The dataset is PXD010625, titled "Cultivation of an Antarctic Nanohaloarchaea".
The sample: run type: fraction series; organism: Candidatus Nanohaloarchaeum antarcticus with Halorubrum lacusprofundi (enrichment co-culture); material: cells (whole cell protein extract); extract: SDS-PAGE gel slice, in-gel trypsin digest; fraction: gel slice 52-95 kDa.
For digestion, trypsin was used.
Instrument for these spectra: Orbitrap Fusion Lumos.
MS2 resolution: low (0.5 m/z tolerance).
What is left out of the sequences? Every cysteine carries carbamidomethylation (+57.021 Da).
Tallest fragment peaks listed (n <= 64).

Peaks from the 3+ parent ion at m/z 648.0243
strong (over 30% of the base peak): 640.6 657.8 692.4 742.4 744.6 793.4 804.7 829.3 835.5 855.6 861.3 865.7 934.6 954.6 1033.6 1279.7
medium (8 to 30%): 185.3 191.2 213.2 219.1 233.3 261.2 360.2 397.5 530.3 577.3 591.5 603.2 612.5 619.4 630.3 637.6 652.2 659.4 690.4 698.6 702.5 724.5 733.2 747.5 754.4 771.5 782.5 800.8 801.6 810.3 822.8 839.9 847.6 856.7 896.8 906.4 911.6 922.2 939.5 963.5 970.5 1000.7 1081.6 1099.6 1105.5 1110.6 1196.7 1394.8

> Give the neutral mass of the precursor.
First m/z − 1.00728, then × 3: 1941.051 Da.

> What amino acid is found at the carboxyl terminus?
R, arginine.

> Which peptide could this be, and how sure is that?
VLEIVDRELANVTDVTR 0.99

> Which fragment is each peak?
185.3 a2+, 213.2 b2+, 591.5 y5+, 637.6 y11++, 690.4 y6+, 744.6 y13++, 804.7 y7+, 865.7 y15++, 922.2 y16++, 954.6 b8+